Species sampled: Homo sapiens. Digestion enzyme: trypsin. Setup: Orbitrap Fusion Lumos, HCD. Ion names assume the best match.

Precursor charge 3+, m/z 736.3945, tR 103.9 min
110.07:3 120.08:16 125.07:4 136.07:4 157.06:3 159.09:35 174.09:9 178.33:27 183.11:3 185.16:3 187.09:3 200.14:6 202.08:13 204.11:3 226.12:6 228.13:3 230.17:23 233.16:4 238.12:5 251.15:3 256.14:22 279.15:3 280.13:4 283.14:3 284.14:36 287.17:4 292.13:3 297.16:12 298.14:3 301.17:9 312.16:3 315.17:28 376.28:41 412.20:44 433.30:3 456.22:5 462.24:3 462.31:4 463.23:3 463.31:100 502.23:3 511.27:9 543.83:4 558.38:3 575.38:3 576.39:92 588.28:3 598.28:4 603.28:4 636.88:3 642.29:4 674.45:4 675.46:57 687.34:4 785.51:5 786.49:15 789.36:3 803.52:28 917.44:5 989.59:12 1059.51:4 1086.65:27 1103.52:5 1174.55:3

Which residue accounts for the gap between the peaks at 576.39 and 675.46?
They sit 99.07 apart, and that matches valine (V) (residue mass 99.07).

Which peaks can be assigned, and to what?
y1 +K[TMT6plex] = 376.28, y2 +S = 463.31, y3 +L = 576.39, y4 +V = 675.46, y5 +Q = 803.52, y6 +W = 989.59, y7 +P = 1086.65, y7^2 = 543.83, y8^2 +W = 636.88, b2 +NS = 202.08, b3 +L = 315.17, b4 +F = 462.24, y3-H2O = 558.38, y5-H2O = 785.51, y5-NH3 = 786.49, b3-H2O = 297.16, b5-NH3 = 502.23, b6-H2O = 588.28, b7-H2O = 687.34, b9-H2O = 917.44, b10-H2O = 1103.52, a2 = 174.09, a3 = 287.17, QV-CO internal = 200.14, QV internal = 228.13, WP-CO internal = 256.14, WP internal = 284.14, FGS internal = 292.13, PWQ internal = 412.20, PWQV internal = 511.27, WPWQ internal = 598.28, imm(F) = 120.08, imm(W) = 159.09, intact tag = 230.17

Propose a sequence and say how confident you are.
NSLFGSVETWPWQVLSK[TMT6plex]
Estimated confidence: 99%

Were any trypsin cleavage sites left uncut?
No missed cleavages.

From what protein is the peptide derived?
Heme-binding protein 1 (HEBP1, Q9NRV9), residues 7 to 23.